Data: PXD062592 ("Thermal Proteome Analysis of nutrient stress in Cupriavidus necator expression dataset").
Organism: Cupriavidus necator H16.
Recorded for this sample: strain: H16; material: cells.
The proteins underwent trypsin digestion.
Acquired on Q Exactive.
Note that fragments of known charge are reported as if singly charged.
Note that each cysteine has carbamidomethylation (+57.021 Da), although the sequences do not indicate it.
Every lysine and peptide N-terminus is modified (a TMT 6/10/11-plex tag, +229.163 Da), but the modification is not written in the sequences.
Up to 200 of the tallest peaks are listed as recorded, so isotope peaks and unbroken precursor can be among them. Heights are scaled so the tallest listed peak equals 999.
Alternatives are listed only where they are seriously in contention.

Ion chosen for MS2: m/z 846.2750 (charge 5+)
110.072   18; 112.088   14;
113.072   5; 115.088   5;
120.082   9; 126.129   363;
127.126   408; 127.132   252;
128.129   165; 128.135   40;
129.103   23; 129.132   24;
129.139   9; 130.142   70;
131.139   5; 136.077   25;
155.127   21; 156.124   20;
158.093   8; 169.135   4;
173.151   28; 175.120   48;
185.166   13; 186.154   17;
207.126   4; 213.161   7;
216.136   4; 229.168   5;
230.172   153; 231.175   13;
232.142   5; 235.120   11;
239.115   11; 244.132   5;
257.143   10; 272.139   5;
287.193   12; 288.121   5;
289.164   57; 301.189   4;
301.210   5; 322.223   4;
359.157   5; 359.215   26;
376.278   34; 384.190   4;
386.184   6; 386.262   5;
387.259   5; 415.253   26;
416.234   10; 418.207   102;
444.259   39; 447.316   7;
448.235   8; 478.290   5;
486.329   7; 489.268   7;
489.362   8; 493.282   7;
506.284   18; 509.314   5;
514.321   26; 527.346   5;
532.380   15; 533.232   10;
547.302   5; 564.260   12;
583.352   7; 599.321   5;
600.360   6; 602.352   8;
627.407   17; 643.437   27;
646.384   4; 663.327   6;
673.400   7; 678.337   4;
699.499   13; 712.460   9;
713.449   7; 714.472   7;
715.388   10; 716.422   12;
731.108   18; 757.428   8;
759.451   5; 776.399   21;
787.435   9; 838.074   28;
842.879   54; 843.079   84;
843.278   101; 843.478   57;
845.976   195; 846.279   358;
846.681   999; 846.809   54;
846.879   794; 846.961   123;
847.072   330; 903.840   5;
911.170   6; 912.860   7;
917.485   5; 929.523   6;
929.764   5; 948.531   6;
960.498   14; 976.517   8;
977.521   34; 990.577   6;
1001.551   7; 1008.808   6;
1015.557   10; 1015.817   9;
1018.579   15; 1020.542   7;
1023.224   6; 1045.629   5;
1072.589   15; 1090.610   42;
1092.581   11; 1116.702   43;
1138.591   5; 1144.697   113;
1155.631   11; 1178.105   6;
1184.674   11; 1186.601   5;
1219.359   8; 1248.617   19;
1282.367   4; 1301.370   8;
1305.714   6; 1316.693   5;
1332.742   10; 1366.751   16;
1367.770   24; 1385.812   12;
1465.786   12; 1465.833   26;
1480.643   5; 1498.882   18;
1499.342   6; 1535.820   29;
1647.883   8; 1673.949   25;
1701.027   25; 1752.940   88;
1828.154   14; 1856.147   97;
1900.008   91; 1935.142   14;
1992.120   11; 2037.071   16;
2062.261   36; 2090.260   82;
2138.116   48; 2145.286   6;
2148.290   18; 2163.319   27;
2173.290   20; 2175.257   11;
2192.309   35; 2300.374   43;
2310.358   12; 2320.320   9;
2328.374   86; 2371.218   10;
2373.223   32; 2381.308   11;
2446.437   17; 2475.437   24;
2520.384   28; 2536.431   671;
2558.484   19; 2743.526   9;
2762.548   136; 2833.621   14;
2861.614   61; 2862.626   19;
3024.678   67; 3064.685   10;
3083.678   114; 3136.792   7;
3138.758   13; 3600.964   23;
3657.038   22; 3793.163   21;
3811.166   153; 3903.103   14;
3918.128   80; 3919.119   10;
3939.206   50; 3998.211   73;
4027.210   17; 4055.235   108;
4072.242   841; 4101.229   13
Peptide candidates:
- GQVLCKPGSIKPHTHFTGEVYILSKDEGGR (99%)
Modified residues: only the fixed ones
Chemical formula: C178[13C]16H312N46[15N]4O52S
Calculated monoisotopic mass: 4226.3446 Da
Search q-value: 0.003
From protein: Elongation factor Tu (tuf1, Q0K5Z9)
Protein's organism: Cupriavidus necator
Observed mass: 4226.339 Da
Residues whose order the peaks leave open: P7-S9, P12-H13, T17-E19, S24-K25
Ion assignments:
mz,ion
110.072,imm H
112.088,imm R-NH3
120.082,imm F
126.129,tag reporter
127.126,tag reporter
127.132,tag reporter
128.129,tag reporter
128.135,tag reporter
129.132,tag reporter
129.139,tag reporter
130.142,tag reporter
131.139,tag reporter
136.077,imm Y
158.093,y1-NH3
175.120,y1
230.172,cleaved tag
231.175,cleaved tag isotope
232.142,y2
272.139,y3-NH3
287.193,b1
288.121,int. TGE
289.164,y3
386.184,int. THF
387.259,a2
415.253,b2
418.207,y4
486.329,a3
489.268,y7 2+
514.321,b3
533.232,y5
602.352,y9 2+
627.407,b4
712.460,int. PGSIK
731.108,b14 3+
787.435,b5
842.879,precursor-NH3 5+
843.079,precursor-NH3 5+ isotope
843.278,precursor-NH3 5+ 2nd isotope
843.478,precursor-NH3 5+ 3rd isotope
846.279,precursor 5+
960.498,y7-NH3
977.521,y7
1045.629,b13 2+
1072.589,y8-H2O
1090.610,y8
1116.702,a6
1144.697,b6
1178.105,y19-NH3 2+
1332.742,b28 3+
1366.751,y10
1385.812,b9
1465.833,y11
1498.882,b10
1752.940,y14
1828.154,a11
1856.147,b11
1900.008,y15
2037.071,y16
2062.261,a13
2090.260,b13
2138.116,y17
2173.290,b14-H2O
2300.374,a15
2310.358,b15-H2O
2328.374,b15
2475.437,b16
2558.484,b17-H2O
2762.548,b19
2833.621,a20
2861.614,b20
2862.626,b20 isotope
3024.678,b21
3083.678,y24
3600.964,y26
3793.163,b26-NH3
3939.206,b27